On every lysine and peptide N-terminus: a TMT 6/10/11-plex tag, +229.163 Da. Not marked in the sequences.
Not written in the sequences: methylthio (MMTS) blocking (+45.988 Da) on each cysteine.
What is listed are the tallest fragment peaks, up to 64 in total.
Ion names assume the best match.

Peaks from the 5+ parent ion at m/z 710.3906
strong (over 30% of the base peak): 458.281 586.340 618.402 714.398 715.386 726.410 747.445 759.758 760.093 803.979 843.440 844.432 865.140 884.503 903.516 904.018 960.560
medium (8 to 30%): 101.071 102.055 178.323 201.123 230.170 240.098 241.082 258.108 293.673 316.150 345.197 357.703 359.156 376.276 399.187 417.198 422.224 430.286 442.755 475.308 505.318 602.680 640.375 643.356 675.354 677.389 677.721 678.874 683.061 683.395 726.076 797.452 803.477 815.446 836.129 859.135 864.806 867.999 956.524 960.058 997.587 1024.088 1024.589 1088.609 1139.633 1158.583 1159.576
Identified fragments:
- y1 +K, 376.276
- y2 +E, 505.318
- y3 +L, 618.402
- y4 +E, 747.445
- y5 +H, 884.503
- y5 2+, 442.755
- y6 +I, 997.587
- y10 2+, 803.477
- y11 2+ +E, 867.999
- y12 2+ +A, 903.516
- y12 3+, 602.680
- y13 2+ +I, 960.058
- y13 3+, 640.375
- y14 2+ +Q, 1024.088
- y14 3+, 683.061
- y15 2+ +E, 1088.609
- y15 3+, 726.076
- y16 3+ +T, 759.758
- y17 3+ +L, 797.452
- y19 3+ +SD, 864.806
- b1 +N[+0.9840], 345.197
- b2 +L, 458.281
- b3 +Q, 586.340
- b4 +Q, 714.398
- b5 +E, 843.440
- b6 +I, 956.524
- b8 +SD, 1158.583
- a2, 430.286
- a5, 815.446
- int. IS, 201.123
- int. QE-H2O, 240.098
- int. QE, 258.108
- int. ISD, 316.150
- int. TEQ, 359.156
- int. SDLT, 417.198
- imm Q, 101.071
- imm E, 102.055
- tag ion, 230.170
- y14 3+ iso1, 683.395
- y15 3+ iso1, 726.410
- y16 3+ iso1, 760.093
- y10 2+ iso1, 803.979
- y19 3+ iso1, 865.140
- y12 2+ iso1, 904.018
- y13 2+ iso1, 960.560
- y14 2+ iso1, 1024.589
Likeliest peptide: N[+0.9840]LQQEISDLTEQIAEGGKHIHELEK - very high
Molecular formula: C146[13C]12H258N37[15N]3O51
Theoretical neutral mass: 3546.9138 Da
Backbone bonds with an ion: 20 of 24
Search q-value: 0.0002
Neutral mass: 3546.917 Da
Residues the ladder does not order: S7-D8, G16-H19

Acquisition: Sample species: Mus musculus. Enzymatic digestion was performed using trypsin. MS/MS acquired on Orbitrap Fusion Lumos.